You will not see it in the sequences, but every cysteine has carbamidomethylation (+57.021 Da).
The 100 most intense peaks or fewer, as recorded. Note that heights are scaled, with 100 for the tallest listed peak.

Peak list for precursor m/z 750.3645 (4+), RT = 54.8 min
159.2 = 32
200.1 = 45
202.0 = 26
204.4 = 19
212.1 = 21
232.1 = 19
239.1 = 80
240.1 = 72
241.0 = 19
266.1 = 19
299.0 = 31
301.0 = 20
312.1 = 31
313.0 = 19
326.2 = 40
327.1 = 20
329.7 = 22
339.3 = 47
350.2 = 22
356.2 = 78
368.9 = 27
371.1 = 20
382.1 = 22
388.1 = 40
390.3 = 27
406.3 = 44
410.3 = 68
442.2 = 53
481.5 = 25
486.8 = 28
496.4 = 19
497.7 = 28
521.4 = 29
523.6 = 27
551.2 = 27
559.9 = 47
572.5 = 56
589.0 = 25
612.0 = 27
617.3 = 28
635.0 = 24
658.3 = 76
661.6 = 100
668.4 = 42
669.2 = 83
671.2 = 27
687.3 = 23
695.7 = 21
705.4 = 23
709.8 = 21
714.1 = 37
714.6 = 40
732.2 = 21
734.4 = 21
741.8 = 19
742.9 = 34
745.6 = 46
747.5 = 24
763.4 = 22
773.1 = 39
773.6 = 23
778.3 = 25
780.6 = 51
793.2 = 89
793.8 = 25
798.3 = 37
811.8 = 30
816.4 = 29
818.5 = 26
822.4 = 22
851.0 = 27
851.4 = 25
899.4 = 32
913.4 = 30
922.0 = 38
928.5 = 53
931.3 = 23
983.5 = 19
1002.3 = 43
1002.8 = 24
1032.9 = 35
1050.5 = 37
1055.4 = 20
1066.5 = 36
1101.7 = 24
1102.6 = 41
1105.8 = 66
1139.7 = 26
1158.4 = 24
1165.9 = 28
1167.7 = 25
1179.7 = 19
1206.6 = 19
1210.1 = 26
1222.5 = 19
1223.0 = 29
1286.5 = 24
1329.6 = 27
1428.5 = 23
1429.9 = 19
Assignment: QKVAQLEAQCQEPCKDSVQIHDTTGK (near certain, 99%)
Modified residues: only the fixed ones; Error: +0.2 ppm; Share of listed intensity explained: 25%; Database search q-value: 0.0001; Protein match: Fibrinogen gamma chain (Fgg, Q8VCM7); Precursor neutral mass: 2997.429 Da; Stretches of unproven order: Q1-V3, P13-V18, Q19-I20, T23-K26
Peak labels: [(239.1, "b2-H2O"), (329.7, "y6²⁺"), (356.2, "b3"), (406.3, "y4"), (521.4, "y5"), (572.5, "y15³⁺"), (658.3, "y6"), (668.4, "b6"), (793.2, "y14²⁺"), (851.4, "b8-NH3"), (899.4, "y8"), (922.0, "y16²⁺"), (1002.3, "y17²⁺"), (1050.5, "b18²⁺"), (1066.5, "y18²⁺"), (1101.7, "y19²⁺"), (1165.9, "y20²⁺"), (1223.0, "y21²⁺"), (1286.5, "y22²⁺")]

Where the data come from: In terms of species, the sample is from Mus musculus. The protease used was trypsin. The fragment scans are low resolution (about ±0.5 m/z).